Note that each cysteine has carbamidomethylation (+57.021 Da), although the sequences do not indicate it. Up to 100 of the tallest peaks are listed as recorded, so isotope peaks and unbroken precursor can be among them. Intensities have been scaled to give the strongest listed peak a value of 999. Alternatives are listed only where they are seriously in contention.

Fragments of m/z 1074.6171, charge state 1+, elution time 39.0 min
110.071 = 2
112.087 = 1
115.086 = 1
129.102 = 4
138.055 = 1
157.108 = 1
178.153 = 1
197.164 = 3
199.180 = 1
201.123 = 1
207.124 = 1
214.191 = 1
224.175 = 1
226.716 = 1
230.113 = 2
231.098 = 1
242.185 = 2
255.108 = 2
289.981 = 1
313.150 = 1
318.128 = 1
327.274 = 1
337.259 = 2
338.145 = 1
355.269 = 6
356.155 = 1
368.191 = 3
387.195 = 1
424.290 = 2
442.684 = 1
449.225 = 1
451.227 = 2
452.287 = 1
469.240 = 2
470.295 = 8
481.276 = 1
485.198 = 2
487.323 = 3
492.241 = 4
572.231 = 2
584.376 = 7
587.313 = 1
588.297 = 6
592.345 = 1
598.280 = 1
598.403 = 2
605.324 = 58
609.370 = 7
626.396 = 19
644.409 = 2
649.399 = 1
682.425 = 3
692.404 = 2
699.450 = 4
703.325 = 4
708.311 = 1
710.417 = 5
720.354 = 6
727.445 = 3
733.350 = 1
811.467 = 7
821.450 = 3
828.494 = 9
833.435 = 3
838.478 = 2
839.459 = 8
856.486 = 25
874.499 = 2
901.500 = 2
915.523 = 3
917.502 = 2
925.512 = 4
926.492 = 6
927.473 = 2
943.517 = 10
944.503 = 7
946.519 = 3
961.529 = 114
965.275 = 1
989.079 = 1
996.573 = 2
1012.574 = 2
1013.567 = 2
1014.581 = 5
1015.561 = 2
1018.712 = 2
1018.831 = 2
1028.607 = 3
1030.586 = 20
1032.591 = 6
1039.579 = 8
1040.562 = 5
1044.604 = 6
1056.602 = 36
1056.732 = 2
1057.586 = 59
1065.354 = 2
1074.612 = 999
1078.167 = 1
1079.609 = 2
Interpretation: KLIDRTESL [very strong]
PTMs: none
Calculated monoisotopic mass: 1073.6081 Da
Error: +1.6 ppm
Backbone bonds with an ion: 8 of 8
Protein: Lymphocyte-specific protein 1 (LSP1, P33241)
Position in protein: 197-205
Precursor neutral mass: 1073.610 Da
Order not shown by the fragments: none
Peak assignments:
* 112.087 = R-NH3 immonium
* 201.123 = y2-H2O
* 214.191 = a2
* 231.098 = internal TE
* 242.185 = b2
* 318.128 = internal TES
* 327.274 = a3
* 355.269 = b3
* 387.195 = internal RTE
* 449.225 = y4
* 452.287 = b4-H2O
* 470.295 = b4
* 587.313 = y5-H2O
* 588.297 = y5-NH3
* 598.403 = a5
* 605.324 = y5
* 609.370 = b5-NH3
* 626.396 = b5
* 699.450 = a6
* 703.325 = y6-NH3
* 710.417 = b6-NH3
* 720.354 = y6
* 727.445 = b6
* 828.494 = a7
* 833.435 = y7
* 838.478 = b7-H2O
* 839.459 = b7-NH3
* 856.486 = b7
* 915.523 = a8
* 925.512 = b8-H2O
* 926.492 = b8-NH3
* 943.517 = b8
* 946.519 = y8
* 1056.602 = parent-H2O
* 1057.586 = parent-NH3
* 1074.612 = parent

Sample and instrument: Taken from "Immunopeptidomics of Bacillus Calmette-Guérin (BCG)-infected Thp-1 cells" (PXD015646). The sample: organism: Homo sapiens infected with Mycobacterium bovis BCG; strain: THP-1; material: macrophage-like cells (PMA-differentiated); treatment: infection with BCG-GFP; extract: HLA class I-bound peptides (W6/32 immunoprecipitation); fraction: pooled even HPLC fractions. Digestion: none; peptides measured without protease treatment. The experiment used Orbitrap Fusion Lumos as its mass spectrometer.